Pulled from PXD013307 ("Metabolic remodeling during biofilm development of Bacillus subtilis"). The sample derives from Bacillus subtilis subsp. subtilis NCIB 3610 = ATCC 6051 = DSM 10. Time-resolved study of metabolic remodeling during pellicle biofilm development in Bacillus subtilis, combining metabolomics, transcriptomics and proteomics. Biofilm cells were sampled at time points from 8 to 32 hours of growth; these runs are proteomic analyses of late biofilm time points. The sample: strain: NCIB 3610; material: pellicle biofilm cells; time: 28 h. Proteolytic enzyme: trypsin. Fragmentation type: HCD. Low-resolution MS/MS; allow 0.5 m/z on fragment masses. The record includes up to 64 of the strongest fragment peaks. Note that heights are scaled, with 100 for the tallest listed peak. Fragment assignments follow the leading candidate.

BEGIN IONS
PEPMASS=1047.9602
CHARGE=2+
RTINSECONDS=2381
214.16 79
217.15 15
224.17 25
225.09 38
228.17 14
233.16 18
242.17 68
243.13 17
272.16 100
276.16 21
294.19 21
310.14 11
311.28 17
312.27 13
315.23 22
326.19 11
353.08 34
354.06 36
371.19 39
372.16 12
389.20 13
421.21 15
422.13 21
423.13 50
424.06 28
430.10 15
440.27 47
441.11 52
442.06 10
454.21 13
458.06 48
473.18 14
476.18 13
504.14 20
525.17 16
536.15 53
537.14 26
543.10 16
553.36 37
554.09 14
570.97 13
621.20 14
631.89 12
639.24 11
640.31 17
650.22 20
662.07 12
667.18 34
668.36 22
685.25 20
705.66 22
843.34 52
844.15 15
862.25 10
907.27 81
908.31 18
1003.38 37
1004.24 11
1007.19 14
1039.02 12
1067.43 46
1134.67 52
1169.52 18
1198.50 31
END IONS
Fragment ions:
ion	m/z
y(5)	650.22
y(7) +PC[Carbamidomethyl]	907.27
y(8) +C[Carbamidomethyl]	1067.43
y(9) +M	1198.50
b(2) +QI	242.17
b(3) +E	371.19
b(6) +SLN	685.25
y(2)-NH3	272.16
b(2)-H2O	224.17
b(2)-NH3	225.09
b(3)-H2O	353.08
b(3)-NH3	354.06
b(4)-H2O	440.27
b(4)-NH3	441.11
b(5)-H2O	553.36
a(2)	214.16
prec-H2O(2+)	1039.02
b(3) isotope	372.16
b(4)-NH3 isotope	442.06
y(7) isotope	908.31
Sequence: QIESLNPDMC[Carbamidomethyl]PC[Carbamidomethyl]LTM[Oxidation]NR
Confidence: secure, 99%
Alternative assignments: none found
Modifications: carbamidomethylation on C10, carbamidomethylation on C12 and oxidation on M15
Molecular formula: C83H139N25O30S4
Calculated monoisotopic mass: 2093.9003 Da
Precursor mass error: +2.7 ppm
Bond coverage: 7 of 16
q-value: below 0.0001
Source protein: Quinolinate synthase (nadA, Q9KWZ1)
Protein positions: 309-325
Organism: Bacillus subtilis
Neutral mass: 2093.906 Da